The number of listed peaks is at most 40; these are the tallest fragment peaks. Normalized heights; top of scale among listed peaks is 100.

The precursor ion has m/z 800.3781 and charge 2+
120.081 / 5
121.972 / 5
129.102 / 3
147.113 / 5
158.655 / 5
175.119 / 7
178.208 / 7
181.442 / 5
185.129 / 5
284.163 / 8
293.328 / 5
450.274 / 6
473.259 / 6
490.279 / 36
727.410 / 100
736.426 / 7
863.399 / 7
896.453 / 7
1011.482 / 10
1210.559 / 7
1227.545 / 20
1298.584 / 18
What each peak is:
m/z 175.119: y1+ +R
m/z 490.279: y4+ +PFA
m/z 736.426: y6+ +FV
m/z 896.453: y7+ +C(cam)
m/z 1011.482: y8+ +D
m/z 1227.545: y10+ +DT
m/z 1298.584: y11+ +A
m/z 473.259: y4-NH3+
m/z 284.163: b3-H2O+
m/z 185.129: LA internal
m/z 120.081: F immonium
Possible sequences: {"TSLADTDC(cam)FVPFAR": "very strong"}
Modified residues: carbamidomethylation on C8
Elemental formula: C70H106N18O23S
Theoretical neutral mass: 1598.7399 Da
Share of listed intensity explained: 46%
Cleavages seen: 7 of 13
Measured neutral mass: 1598.742 Da
Order taken from the database: T1-L3, D5-T6, F9-V10, P11-A13

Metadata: The study covers Spodoptera frugiperda and Trichoplusia ni. Sample conditions: strain: High Five; material: cells; extract: tryptic peptides, high pH reversed-phase prefractionated; method: MaxQuant Andromeda peak list, HCD FTMS. Proteins were cut into peptides with trypsin. Multiply charged fragments may be listed at their singly charged m/z, since the data were charge-deconvoluted.